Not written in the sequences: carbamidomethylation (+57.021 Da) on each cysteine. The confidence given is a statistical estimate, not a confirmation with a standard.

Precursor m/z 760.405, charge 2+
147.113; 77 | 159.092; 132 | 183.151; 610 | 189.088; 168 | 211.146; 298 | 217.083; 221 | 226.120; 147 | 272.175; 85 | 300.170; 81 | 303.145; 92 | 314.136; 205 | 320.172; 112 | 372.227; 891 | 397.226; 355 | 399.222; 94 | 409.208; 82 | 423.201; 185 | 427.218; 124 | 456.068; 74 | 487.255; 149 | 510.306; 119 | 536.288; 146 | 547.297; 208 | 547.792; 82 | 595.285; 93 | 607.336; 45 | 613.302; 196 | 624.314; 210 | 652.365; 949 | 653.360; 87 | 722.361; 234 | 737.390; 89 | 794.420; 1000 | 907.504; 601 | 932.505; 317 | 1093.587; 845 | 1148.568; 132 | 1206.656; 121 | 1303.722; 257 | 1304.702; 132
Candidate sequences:
* SQ[+0.9840]PIWIGLHDPQK, 0.99
Elemental formula: C70H106N18O20
Calculated mass: 1518.7831 Da
Backbone bonds with an ion: 9 of 12
Protein match: Regenerating islet-derived protein 4 (REG4, Q9BYZ8)
Protein's organism: Homo sapiens
Residues the ladder does not order: S1-Q2, G7-L8, P11-Q12
Ions assigned:
ion	m/z
y7	794.420
y11++	652.365
y3	372.227
y9	1093.587
internal PI-CO	183.151
y8	907.504
internal PIW	397.226
internal PI	211.146
y11	1303.722
b2	217.083
y5	624.314
y9++	547.297
b3	314.136
b5	613.302
internal GLHD	423.201
a2	189.088
y4	487.255
internal PQ	226.120
Imm-W	159.092
b4	427.218
b5-H2O	595.285
internal IW-CO	272.175
b4-H2O	409.208
internal IW	300.170
y1	147.113

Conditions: The material is from Homo sapiens. Proteins were proteolysed with trypsin. Fragmentation type: HCD.